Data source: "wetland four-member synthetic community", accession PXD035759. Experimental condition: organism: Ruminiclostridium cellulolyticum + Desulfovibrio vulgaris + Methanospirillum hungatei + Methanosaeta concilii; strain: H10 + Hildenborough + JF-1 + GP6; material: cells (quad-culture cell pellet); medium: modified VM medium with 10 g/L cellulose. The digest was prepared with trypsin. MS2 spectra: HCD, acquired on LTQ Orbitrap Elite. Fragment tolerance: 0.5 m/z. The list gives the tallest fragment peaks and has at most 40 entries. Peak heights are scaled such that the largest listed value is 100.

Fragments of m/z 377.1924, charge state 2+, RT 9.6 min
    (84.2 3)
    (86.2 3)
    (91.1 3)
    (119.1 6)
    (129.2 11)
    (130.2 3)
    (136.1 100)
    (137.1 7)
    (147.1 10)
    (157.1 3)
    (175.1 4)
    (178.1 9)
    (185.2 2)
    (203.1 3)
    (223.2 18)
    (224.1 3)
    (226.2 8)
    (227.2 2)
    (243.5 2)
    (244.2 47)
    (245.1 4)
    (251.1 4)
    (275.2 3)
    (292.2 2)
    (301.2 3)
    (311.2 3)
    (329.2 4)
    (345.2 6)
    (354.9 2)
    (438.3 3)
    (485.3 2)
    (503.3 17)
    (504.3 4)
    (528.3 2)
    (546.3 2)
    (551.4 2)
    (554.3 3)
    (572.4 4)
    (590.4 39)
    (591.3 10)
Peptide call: YSGTTPK (99%)
Mods: none; Monoisotopic mass: 752.3705 Da; Explained intensity: 49%; Bond coverage: 5 of 6; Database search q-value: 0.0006; From protein: cellulase (Ccel_0286, B8I593); Location: 193-199; Taxon: Ruminiclostridium cellulolyticum; Order not shown by the fragments: G3-T4
Fragment assignments: 147.1 is y1+, 244.2 is y2+, 345.2 is y3+, 503.3 is y5+, 590.4 is y6+, 251.1 is b2+, 129.2 is y1-H2O+, 226.2 is y2-H2O+, 485.3 is y5-H2O+, 572.4 is y6-H2O+, 223.2 is a2+, 504.3 is y5+ isotope, 591.3 is y6+ isotope